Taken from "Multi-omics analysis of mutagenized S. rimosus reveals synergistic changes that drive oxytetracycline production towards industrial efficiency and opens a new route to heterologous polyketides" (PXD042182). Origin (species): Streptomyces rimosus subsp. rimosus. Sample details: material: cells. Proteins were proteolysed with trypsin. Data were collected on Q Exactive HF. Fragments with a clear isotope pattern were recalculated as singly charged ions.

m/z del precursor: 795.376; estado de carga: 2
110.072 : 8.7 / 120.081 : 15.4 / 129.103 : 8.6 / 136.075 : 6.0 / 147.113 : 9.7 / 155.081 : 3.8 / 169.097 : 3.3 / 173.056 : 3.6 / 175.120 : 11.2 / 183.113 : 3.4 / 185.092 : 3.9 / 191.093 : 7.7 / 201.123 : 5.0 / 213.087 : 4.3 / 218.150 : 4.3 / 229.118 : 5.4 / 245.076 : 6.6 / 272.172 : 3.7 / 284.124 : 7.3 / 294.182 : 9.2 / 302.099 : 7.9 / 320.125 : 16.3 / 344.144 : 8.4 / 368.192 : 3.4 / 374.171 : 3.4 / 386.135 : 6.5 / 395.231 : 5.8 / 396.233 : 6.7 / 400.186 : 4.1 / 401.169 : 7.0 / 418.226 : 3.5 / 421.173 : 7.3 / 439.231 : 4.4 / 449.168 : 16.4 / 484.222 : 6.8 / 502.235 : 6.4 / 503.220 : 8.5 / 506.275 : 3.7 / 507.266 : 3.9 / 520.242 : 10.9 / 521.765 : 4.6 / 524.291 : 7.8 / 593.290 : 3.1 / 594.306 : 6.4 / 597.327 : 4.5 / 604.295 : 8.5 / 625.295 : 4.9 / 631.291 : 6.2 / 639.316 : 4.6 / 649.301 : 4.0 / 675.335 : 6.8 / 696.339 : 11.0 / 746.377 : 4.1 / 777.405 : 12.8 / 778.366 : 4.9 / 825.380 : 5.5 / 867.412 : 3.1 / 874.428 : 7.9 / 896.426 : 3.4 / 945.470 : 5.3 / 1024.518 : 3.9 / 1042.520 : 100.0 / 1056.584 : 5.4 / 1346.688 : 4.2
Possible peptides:
#1 FGDEVPAGAAAGEAEAK: 99%
Modifications: none; Bonds covered: 11 of 16; Protein's organism: Streptomyces rimosus
What each peak is:
1042.520,y12
449.168,b4
320.125,b3
120.081,imm F
147.113,y1
129.103,y1-H2O
604.295,y6
344.144,int DEV
302.099,int GDE
874.428,y10
421.173,a4
401.169,int GDEV
675.335,y7
245.076,int DE
229.118,int EV
945.470,y11
201.123,y2-NH3
521.765,y12++
439.231,int PAGAAA
218.150,y2
746.377,y8
1024.518,y12-H2O
173.056,int GD
418.226,y4
368.192,int PAGAA
169.097,int PA